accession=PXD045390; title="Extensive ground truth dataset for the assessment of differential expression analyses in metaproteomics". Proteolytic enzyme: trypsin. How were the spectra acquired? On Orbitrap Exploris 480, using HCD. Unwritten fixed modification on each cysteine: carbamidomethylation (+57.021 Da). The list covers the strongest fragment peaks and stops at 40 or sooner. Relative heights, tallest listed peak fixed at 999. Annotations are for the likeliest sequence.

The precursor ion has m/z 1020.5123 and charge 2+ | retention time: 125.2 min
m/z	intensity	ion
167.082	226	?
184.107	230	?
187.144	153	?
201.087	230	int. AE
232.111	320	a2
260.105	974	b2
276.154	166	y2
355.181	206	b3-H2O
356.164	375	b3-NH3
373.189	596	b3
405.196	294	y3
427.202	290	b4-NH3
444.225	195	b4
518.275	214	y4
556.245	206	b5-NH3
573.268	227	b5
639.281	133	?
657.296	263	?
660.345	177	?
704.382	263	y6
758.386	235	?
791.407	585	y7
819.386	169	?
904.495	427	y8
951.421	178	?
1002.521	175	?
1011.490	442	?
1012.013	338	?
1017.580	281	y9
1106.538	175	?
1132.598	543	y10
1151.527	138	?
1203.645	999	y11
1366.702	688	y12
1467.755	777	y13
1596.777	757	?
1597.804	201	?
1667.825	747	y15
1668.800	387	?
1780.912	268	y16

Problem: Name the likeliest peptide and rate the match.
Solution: {"QMIAETYADLLSSVIEEK": "very strong"}

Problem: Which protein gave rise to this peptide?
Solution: Uncharacterized protein (RL1569, Q1MIZ6, Rhizobium johnstonii), residues 131 to 148 (other genes whose proteins hold it: 10).